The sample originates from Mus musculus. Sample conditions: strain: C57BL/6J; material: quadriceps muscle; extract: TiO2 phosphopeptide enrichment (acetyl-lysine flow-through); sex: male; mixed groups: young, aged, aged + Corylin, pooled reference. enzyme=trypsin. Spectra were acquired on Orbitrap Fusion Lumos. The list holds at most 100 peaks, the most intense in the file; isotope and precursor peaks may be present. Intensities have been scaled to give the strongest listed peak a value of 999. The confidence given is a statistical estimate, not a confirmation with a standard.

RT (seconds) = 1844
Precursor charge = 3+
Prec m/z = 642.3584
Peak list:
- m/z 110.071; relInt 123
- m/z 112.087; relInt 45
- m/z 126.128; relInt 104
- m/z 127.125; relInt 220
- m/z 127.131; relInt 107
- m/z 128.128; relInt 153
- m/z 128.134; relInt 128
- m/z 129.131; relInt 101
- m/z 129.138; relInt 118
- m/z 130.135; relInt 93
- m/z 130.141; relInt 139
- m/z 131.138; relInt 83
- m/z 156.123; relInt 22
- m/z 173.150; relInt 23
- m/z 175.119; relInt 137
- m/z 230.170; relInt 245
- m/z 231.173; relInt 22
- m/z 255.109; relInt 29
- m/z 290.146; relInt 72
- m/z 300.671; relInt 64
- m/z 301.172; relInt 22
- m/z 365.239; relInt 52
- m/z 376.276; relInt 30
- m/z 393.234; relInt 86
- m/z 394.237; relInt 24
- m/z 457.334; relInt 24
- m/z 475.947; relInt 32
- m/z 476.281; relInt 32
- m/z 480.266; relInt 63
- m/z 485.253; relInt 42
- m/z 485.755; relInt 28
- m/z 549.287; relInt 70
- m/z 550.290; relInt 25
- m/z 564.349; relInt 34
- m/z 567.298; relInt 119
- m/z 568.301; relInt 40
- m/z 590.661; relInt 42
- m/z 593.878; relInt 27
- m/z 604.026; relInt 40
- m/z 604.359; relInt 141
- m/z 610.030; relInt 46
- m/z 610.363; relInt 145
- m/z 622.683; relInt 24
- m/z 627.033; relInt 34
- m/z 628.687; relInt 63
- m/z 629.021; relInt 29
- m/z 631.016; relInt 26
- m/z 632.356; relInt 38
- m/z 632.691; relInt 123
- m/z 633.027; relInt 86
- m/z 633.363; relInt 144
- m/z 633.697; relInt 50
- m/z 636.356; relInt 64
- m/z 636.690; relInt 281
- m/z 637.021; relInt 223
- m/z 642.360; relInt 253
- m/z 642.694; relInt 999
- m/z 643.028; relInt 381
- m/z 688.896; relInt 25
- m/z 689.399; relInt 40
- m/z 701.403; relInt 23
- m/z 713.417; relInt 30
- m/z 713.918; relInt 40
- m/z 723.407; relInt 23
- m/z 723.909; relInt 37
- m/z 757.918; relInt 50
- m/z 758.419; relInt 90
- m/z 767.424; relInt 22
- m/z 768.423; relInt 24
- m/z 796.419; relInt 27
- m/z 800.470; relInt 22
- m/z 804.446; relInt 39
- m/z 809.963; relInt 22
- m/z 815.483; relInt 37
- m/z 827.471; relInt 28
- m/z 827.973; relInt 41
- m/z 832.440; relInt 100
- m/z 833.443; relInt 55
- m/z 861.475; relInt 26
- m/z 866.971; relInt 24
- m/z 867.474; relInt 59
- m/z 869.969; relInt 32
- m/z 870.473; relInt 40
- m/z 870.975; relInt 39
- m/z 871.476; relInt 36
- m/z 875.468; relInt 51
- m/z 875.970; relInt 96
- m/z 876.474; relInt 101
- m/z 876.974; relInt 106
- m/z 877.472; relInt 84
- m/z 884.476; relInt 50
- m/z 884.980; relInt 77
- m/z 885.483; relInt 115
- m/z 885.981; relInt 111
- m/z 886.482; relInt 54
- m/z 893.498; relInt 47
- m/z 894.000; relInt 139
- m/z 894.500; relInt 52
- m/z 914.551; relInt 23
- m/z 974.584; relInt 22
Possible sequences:
1. (tmt)-YSSPPAHVK(tmt)VED(-h2o)R (more likely than not)
2. (tmt)-YSSPPAHVK(tmt)VE(-h2o)DR (less likely)
Neutral mass: 1924.053 Da
Fragment annotation (best match):
175.119  y1
723.407  y11^2+
393.234  b1
480.266  b2
567.298  b3
832.440  b6
485.253  b7^2+
713.417  b9^2+
827.471  b11^2+
255.109  y2-NH3
757.918  y12-H2O^2+
549.287  b3-H2O
866.971  b12-H2O^2+
867.474  b12-NH3^2+
365.239  a1
804.446  a6
636.356  p-H2O^3+
636.690  p-NH3^3+
642.360  p^3+
110.071  imm(H)
112.087  imm(R-NH3)
230.170  intact tag
126.128  reporter
127.125  reporter
127.131  reporter
128.128  reporter
128.134  reporter
129.131  reporter
129.138  reporter
130.135  reporter
130.141  reporter
131.138  reporter
231.173  intact tag 13C
394.237  b1 13C
485.755  b7^2+ 13C
550.290  b3-H2O 13C
568.301  b3 13C
637.021  p-NH3^3+ 13C
713.918  b9^2+ 13C
723.909  y11^2+ 13C
758.419  y12-H2O^2+ 13C
827.973  b11^2+ 13C
833.443  b6 13C